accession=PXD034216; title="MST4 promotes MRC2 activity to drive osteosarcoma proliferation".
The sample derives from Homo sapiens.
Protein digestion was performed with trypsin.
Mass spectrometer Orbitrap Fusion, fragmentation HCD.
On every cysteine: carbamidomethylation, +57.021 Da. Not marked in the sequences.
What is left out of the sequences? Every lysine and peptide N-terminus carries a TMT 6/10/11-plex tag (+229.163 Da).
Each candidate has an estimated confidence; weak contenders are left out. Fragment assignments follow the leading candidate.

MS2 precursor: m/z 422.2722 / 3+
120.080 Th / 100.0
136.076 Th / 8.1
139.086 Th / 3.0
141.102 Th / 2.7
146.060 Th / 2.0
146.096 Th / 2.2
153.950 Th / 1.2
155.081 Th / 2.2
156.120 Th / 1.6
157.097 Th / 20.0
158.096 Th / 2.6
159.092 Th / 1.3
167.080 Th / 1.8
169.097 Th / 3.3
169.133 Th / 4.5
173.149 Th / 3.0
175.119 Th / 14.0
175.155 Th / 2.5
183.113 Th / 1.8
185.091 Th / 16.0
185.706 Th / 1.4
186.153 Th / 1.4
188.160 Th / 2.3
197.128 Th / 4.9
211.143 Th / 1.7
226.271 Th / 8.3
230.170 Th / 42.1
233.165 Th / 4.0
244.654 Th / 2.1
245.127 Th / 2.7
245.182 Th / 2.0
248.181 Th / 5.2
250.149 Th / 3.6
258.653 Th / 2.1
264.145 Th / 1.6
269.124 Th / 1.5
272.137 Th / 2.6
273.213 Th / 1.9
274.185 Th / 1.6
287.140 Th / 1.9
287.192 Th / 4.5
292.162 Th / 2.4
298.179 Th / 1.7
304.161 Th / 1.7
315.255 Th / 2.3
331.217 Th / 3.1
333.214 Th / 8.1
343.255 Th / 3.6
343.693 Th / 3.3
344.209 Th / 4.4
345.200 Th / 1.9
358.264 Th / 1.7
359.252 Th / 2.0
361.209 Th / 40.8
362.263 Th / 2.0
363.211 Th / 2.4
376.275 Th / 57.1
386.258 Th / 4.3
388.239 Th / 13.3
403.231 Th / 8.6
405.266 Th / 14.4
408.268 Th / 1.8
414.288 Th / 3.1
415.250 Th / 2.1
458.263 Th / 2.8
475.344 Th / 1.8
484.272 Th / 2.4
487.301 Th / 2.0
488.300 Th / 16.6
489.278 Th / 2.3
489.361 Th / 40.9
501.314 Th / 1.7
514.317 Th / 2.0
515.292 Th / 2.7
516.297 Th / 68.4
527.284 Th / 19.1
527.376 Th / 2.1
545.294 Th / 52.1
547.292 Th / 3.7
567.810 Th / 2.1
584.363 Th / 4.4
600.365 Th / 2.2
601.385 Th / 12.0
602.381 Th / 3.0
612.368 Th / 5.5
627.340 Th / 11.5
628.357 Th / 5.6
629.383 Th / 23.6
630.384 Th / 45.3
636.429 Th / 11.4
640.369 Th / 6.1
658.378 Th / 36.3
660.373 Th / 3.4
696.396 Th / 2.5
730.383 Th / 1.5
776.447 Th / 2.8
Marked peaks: [(120.080, "immonium F"), (230.170, "whole tag"), (245.182, "y2(2+)"), (331.217, "b1"), (358.264, "y1-H2O"), (359.252, "y1-NH3"), (376.275, "y1"), (388.239, "b2"), (488.300, "a3"), (489.361, "y2"), (516.297, "b3"), (601.385, "a4"), (629.383, "b4"), (636.429, "y3"), (776.447, "b5")]
First choice: TGQLFLK (95%)
Calculated monoisotopic mass: 1263.7957 Da
Share of listed intensity explained: 45%
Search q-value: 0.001
Protein: Pre-mRNA-processing-splicing factor 8 (PRPF8, Q6P2Q9)
Position in protein: 1814-1820
Taxon: Homo sapiens
Observed mass: 1263.795 Da
Order not fixed by the main ion series: none